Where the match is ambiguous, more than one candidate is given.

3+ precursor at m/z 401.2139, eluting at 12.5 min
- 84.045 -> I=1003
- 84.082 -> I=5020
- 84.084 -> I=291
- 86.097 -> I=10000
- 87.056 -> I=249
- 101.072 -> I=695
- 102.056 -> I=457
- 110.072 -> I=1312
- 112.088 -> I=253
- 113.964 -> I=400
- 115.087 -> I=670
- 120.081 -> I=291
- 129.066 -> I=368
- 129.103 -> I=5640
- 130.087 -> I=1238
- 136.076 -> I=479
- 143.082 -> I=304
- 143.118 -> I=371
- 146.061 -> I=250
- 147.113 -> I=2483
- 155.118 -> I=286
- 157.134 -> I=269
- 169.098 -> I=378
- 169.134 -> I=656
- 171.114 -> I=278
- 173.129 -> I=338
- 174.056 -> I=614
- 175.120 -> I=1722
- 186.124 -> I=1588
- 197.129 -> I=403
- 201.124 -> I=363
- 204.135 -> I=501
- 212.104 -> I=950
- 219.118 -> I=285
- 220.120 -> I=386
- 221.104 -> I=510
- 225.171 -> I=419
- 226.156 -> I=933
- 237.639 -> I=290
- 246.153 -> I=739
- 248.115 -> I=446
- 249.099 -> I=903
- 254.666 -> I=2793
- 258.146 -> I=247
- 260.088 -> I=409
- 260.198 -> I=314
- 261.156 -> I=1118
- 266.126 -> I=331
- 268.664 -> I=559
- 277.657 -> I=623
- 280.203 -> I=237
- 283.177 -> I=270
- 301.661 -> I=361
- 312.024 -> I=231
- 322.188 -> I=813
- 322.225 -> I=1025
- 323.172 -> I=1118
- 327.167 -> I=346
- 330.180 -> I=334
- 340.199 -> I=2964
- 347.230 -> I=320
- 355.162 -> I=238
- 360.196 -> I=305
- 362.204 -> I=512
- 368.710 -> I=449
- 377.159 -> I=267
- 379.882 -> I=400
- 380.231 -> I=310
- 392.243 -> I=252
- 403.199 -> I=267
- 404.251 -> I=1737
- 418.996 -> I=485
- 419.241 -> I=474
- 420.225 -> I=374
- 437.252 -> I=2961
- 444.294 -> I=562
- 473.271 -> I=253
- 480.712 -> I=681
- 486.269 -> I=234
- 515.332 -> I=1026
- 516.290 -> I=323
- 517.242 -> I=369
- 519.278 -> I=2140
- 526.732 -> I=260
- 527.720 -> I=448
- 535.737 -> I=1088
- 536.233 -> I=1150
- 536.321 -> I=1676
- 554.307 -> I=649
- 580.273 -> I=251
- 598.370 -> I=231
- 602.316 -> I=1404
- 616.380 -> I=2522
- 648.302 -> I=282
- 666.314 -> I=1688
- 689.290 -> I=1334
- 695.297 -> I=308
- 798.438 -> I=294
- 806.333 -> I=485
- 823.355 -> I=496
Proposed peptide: KPNPVM(ox)N(deam)GSIK
Confidence: 0.99
Not ruled out: none close
Monoisotopic mass: 1200.6173 Da | Precursor mass error: +2.2 ppm | Backbone bonds with an ion: 9 of 10 | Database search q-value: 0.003 | Source protein: Sushi, von Willebrand factor type A, EGF and pentraxin domain-containing protein 1 (SVEP1, Q4LDE5) | Position in protein: 2777-2787 | Neutral mass: 1200.620 Da
Assigned peaks: 147.113 = y1 | 260.198 = y2 | 347.230 = y3 | 404.251 = y4 | 519.278 = y5 | 666.314 = y6 | 226.156 = b2 | 340.199 = b3 | 437.252 = b4 | 536.321 = b5 | 268.664 = b5++ | 129.103 = y1-H2O | 130.087 = y1-NH3 | 602.316 = y6-CH4SO | 648.302 = y6-H2O | 798.438 = y8-CH4SO | 322.188 = b3-H2O | 323.172 = b3-NH3 | 419.241 = b4-H2O | 420.225 = b4-NH3 | 379.882 = precursor-CH4SO+++ | 258.146 = int. GSI | 260.088 = int. N(deam)GS | 84.082 = Imm-K-NH3 | 86.097 = Imm-L/I | 87.056 = Imm-N

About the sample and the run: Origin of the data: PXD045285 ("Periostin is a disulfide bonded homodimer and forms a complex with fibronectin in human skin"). Species sampled: Homo sapiens. The sample: material: pulmonary fibroblasts; fraction: gel band 3; extract: silver-stained gel band, in-gel tryptic digest. The proteins had been digested by trypsin. The fragmentation method was HCD, and the measurements were made on Orbitrap Eclipse.